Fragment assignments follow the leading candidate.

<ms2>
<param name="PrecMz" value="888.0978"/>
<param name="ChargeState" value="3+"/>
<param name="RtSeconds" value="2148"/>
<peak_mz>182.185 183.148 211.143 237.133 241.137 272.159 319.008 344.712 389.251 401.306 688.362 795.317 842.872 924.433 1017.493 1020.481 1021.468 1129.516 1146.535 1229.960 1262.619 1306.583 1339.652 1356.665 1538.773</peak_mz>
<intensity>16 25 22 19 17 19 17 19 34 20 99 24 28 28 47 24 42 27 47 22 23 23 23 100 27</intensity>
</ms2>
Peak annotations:
| m/z | ion |
|---|---|
| 389.25 | y3+ |
| 688.36 | y6+ |
| 1017.49 | y9+ |
| 1146.54 | y10+ |
| 1356.67 | y12+ |
| 1129.52 | y10-NH3+ |
| 1339.65 | y12-NH3+ |
| 183.15 | int(PL-CO) |
| 211.14 | int(PL) |
Potential peptides:
- KTPGDEETTTFVPLENSQPSDTIR | 0.60
- other | 0.40
Observed mass: 2661.272 Da

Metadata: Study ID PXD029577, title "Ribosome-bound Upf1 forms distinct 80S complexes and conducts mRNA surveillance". The biological material was derived from Saccharomyces cerevisiae. Conditions of this sample: method: Orbitrap Fusion Lumos, C-terminal FLAG tag dataset. The enzyme used for digestion was trypsin.